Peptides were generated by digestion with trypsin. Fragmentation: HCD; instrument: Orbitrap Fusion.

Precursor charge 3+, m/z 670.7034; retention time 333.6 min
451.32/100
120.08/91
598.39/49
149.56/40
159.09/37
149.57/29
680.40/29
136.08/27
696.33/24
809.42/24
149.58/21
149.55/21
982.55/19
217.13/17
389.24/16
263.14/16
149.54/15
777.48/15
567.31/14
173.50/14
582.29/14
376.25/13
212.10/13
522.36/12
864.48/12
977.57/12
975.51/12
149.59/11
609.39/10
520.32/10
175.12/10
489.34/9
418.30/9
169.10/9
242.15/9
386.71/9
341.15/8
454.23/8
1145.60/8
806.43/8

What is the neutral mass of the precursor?
Take the m/z, subtract 1.00728, multiply what remains by 3, and you get 2009.088 Da.

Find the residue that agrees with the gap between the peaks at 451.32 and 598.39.
The interval measures 147.07 and matches phenylalanine (F), residue mass 147.07.

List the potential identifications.
NPELQNLLLDDFFK(tmtpro)
Reliability: confident, 99%
Also possible: n/a

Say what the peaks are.
immonium F at 120.08, b(2) at 212.10, internal-LQ at 242.15, b(3) at 341.15, y(1) at 451.32, b(4) at 454.23, b(5) at 582.29, y(2) at 598.39, b(6) at 696.33, b(7) at 809.42, y(5) at 975.51

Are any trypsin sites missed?
No missed sites.

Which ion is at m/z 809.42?
The ion b(7) accounts for m/z 809.42: the first 7 residues (NPELQNL), charge 1+.

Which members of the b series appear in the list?
b2, b3, b4, b5, b6 and b7.

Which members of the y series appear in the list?
y1, y2 and y5.